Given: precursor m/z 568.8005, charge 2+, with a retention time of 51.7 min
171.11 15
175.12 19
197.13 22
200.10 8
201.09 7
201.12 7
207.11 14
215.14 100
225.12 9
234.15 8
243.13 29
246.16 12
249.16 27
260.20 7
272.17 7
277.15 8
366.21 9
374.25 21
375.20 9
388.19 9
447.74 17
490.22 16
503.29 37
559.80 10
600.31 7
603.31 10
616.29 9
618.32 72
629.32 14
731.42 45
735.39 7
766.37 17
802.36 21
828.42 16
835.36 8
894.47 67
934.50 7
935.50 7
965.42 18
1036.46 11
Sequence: EIYLDEARK (50%); or EIYIDEARK (50%)
Neutral mass: 1135.586 Da
Peak assignments for the first candidate:
- 201.09: int EA
- 215.14: a2+
- 225.12: b2-H2O+
- 243.13: b2+
- 249.16: int IY-CO
- 277.15: int IY
- 374.25: y3+
- 388.19: b3-H2O+
- 447.74: y7++
- 503.29: y4+
- 559.80: precursor-H2O++
- 600.31: y5-H2O+
- 616.29: b5-H2O+
- 618.32: y5+
- 894.47: y7+

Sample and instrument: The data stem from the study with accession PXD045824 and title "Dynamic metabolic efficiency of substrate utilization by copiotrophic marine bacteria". The study's record names Alteromonas macleodii and Ruegeria pomeroyi DSS-3. Recorded for this sample: strain: DSS-3; material: cells; medium: acetate. Protease for the digest: trypsin. MS used: Orbitrap Fusion.